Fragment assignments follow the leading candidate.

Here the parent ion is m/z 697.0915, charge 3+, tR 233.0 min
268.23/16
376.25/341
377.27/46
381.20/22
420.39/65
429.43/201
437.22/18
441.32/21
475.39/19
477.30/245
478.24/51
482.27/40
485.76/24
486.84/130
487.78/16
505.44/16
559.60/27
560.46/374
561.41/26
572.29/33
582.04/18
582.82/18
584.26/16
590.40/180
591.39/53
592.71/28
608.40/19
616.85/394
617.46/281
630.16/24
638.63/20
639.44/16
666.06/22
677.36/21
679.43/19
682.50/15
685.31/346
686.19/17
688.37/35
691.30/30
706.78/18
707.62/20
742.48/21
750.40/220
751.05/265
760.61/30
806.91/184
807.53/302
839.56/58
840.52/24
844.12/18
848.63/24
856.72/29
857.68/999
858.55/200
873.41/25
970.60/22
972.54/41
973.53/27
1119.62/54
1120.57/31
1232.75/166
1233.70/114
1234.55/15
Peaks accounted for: 376.25 (y1+ +K[TMT6plex]), 477.30 (y2+ +T), 590.40 (y3+ +L), 760.61 (y5+ +GL), 429.43 (y6++ +P), 970.60 (y7+ +L), 559.60 (y8++ +F), 873.41 (b7+), 972.54 (b8+ +V), 486.84 (b8++), 1119.62 (b9+ +F), 560.46 (b9++), 1232.75 (b10+ +L), 616.85 (b10++), 750.40 (b13++ +PGL), 806.91 (b14++ +L), 742.48 (y5-H2O+), 839.56 (y6-H2O+), 848.63 (b15-H2O++), 857.68 (b15++ or y6+), 377.27 (y1+ isotope), 478.24 (y2+ isotope), 591.39 (y3+ isotope), 973.53 (b8+ isotope), 1120.57 (b9+ isotope), 1233.70 (b10+ isotope)
First choice: [TMT6plex]-AISESGVVFLPGLLTK[TMT6plex], probability 99%
Mods: a TMT 6/10/11-plex tag on the N-terminus and a TMT 6/10/11-plex tag on K16
Chemical formula: C92[13C]8H167N19[15N]2O26
Precursor mass error: -3.5 ppm
Backbone bonds with an ion: 8 of 15
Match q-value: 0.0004
From protein: Liver carboxylesterase 1F (Ces1f, Q64573)
Species: Rattus norvegicus
Stretches of unproven order: A1-V7, G12-L13

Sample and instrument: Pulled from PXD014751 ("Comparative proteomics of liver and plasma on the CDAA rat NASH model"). The analysed material came from Rattus norvegicus. Sample details: strain: Han Wistar (RjHan:WI); time: 12 weeks on diet; diet: CDAA and CSAA animals mixed in one TMT plex. The protein sample was treated with trypsin for digestion. Mass spectrometer: Orbitrap Fusion Lumos. Fragmentation method: CID. Fragment m/z values are accurate only to about 0.5.